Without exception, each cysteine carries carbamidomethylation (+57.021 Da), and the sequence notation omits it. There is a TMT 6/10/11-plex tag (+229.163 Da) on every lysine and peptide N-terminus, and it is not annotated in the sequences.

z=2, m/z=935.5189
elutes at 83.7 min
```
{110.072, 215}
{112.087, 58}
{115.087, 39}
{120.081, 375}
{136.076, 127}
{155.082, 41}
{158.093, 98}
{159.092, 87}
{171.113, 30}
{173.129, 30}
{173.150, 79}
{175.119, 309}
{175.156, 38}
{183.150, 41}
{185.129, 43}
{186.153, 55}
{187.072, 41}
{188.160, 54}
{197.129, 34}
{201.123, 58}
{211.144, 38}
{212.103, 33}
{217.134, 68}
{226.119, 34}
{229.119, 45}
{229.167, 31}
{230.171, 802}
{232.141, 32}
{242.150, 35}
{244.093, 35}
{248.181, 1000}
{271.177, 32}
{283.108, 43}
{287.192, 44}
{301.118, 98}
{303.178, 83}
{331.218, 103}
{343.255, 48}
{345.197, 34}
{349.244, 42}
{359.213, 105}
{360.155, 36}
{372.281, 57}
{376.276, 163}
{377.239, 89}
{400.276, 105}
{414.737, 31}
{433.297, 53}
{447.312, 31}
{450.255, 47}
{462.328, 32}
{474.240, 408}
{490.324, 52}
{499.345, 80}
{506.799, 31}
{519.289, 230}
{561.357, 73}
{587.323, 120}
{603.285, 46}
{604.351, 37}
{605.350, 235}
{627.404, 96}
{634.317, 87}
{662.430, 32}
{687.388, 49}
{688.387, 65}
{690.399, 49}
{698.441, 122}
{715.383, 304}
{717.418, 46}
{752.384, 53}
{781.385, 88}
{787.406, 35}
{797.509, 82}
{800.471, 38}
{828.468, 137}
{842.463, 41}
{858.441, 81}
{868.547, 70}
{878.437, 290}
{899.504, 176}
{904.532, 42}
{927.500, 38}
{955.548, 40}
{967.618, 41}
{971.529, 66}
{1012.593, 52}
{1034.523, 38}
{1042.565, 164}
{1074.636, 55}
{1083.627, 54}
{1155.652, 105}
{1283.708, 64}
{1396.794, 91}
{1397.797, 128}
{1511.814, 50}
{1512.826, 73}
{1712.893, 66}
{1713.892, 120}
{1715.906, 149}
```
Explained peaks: 112.087 = imm R-NH3 | 158.093 = y1-NH3 | 175.119 = y1 | 230.171 = whole tag | 232.141 = y2 | 242.150 = ALG internal | 303.178 = y3 | 331.218 = a1 | 359.213 = b1 | 474.240 = b2 | 587.323 = b3 | 603.285 = y6 | 687.388 = a4 | 715.383 = b4 | 787.406 = y8 | 800.471 = a5 | 828.468 = b5 | 858.441 = y9 | 899.504 = b6 | 971.529 = y10 | 1012.593 = b7 | 1042.565 = y11 | 1083.627 = b8 | 1155.652 = y12 | 1283.708 = y13 | 1396.794 = y14 | 1397.797 = y14+i | 1511.814 = y15 | 1512.826 = y15+i
ID: EDLQIAIAALGNEAGR - very high
Molecular formula: C77[13C]4H137N22[15N]O27
Calculated mass: 1869.0159 Da
Precursor neutral mass: 1869.023 Da
Residues whose order the peaks leave open: A9-L10, G11-E13

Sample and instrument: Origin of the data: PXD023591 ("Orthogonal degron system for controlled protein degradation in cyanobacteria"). Sample origin: Synechococcus elongatus PCC 7942 = FACHB-805. Sample conditions: strain: PCC 7942; method: TMT labelling, nanoLC-MS/MS Q Exactive HF-X, HCD DDA; mixed conditions: uninduced, 2 h induced, 4 h induced degron system (3 replicates each). enzyme=trypsin.